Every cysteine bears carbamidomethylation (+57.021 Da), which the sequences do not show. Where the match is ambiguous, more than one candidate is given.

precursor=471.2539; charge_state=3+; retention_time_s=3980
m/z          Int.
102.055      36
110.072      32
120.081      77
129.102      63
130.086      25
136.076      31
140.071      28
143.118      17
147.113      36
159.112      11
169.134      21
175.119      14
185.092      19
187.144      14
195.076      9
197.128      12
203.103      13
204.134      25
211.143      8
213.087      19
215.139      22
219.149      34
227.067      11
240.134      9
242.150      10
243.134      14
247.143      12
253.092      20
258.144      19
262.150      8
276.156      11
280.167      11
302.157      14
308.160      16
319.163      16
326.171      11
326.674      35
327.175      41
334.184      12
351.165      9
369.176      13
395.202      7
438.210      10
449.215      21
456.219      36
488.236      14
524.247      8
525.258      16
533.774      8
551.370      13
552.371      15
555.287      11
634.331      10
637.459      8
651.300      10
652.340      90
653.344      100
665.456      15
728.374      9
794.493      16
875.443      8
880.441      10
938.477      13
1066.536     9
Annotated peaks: 147.11 y1 +K; 276.16 y2 +E; 488.24 y4 +PD; 651.30 y5 +Y; 880.44 y7 +TK; 1066.54 y9 +SV; 533.77 y9++; 247.14 b2 +VF; 129.10 y1-H2O; 130.09 y1-NH3; 258.14 y2-H2O; 525.26 y9-NH3++; 219.15 a2; 102.06 imm(E); 120.08 imm(F); 136.08 imm(Y)
Top hit: VFVSVTKYPDEK
Estimated confidence: 99%
Competing matches: none close
Modified residues: none
Monoisotopic mass: 1410.7395 Da
Share of listed intensity explained: 31%
Bonds covered: 7 of 11
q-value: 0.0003
Species: Mus musculus
Residues whose order the peaks leave open: V1-F2, S4-V5, T6-K7, P9-D10
Probably mixed in: ETLEDGLPVHDGK/3 at m/z 470.57, with 204.13 y2; 319.16 y3; 456.22 y4; 555.29 y5; 652.34 y6

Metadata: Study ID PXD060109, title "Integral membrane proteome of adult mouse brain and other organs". Sample origin: Mus musculus. The digest was prepared with trypsin.